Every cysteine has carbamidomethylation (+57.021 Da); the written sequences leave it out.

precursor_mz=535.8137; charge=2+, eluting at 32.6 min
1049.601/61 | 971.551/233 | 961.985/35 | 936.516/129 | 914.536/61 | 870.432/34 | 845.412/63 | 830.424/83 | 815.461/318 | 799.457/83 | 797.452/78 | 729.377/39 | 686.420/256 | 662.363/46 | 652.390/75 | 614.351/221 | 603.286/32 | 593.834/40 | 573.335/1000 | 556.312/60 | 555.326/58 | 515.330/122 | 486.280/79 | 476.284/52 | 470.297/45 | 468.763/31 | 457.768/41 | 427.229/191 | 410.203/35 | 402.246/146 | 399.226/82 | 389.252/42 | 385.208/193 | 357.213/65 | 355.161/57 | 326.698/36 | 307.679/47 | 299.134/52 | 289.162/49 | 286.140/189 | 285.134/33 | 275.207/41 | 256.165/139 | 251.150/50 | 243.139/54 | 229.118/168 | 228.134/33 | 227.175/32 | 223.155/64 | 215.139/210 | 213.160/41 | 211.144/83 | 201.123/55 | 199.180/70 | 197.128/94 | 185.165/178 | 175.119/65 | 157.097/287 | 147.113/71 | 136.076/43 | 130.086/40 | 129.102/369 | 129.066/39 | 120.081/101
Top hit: VGVEIPSNKK (confidence 99%)
Elemental formula: C47H83N13O15
Calculated mass: 1069.6132 Da
Precursor error: -0.3 ppm
Matched intensity: 62%
Bond coverage: 9 of 9
Source protein: Small ribosomal subunit protein uS13 (rpsM, H9UD72)
Protein positions: 5-14
Species: Fervidobacterium pennivorans
Measured neutral mass: 1069.613 Da
Residues the ladder does not order: none
Peaks accounted for:
ion	m/z
a2	129.10
y1-NH3	130.09
y1	147.11
b2	157.10
int(VE-CO)	201.12
int(IP)	211.14
int(VE)	229.12
b3	256.17
y2	275.21
int(GVE)	286.14
int(PSN)	299.13
a4	357.21
b4	385.21
y3	389.25
y7-H2O(2+)	399.23
int(PSNK)	427.23
y8(2+)	457.77
y4	476.28
y9(2+)	486.28
y5-H2O	555.33
y5-NH3	556.31
y5	573.34
y6	686.42
y7-H2O	797.45
y7	815.46
y8	914.54
y9	971.55

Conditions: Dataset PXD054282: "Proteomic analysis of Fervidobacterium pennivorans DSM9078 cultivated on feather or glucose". The origin of the sample is Fervidobacterium pennivorans DSM 9078. Experimental condition: strain: DSM 9078; genome: CP003260. The peptides result from digestion with trypsin. Recorded on Orbitrap Exploris 480.